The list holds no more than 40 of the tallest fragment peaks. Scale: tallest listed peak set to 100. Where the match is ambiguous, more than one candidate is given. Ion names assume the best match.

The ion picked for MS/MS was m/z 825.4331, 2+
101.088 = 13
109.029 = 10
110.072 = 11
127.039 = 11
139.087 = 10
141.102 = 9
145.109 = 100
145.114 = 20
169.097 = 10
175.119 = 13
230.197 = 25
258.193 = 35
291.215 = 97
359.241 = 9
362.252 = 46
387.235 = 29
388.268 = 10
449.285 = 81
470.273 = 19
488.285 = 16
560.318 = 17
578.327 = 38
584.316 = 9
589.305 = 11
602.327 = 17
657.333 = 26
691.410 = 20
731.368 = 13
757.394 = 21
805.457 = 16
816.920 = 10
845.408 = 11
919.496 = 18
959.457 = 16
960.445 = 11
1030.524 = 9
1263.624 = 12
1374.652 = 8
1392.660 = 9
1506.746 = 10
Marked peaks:
mz,ion
291.215,y1
362.252,y2
449.285,y3
578.327,y4
691.410,y5
805.457,y6
919.496,y7
1263.624,y10
1392.660,y11
258.193,b1
387.235,b2
488.285,b3
602.327,b4
731.368,b5
845.408,b6
959.457,b7
560.318,y4-H2O
1030.524,y8-H2O
1374.652,y11-H2O
470.273,b3-H2O
584.316,b4-H2O
230.197,a1
359.241,a2
816.920,prec-NH3++
145.109,tag ion
Suggested sequence: (itraq4)-IETNENNLESAK(itraq4)
Estimated confidence: very high
Chemical formula: C63[13C]6H116N18[15N]2O26
Theoretical neutral mass: 1648.8512 Da
Precursor error: +0.3 ppm
Share of listed intensity explained: 78%
Backbone bonds with an ion: 11 of 11
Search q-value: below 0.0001
Protein: Cytoskeleton-associated protein 4 (Ckap4, Q8BMK4)
Taxon: Mus musculus

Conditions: Species sampled: Mus musculus. Experimental condition: material: primary astrocytes; extract: singly phosphorylated peptides; fraction: 2. Protease: trypsin. Measured on Q Exactive.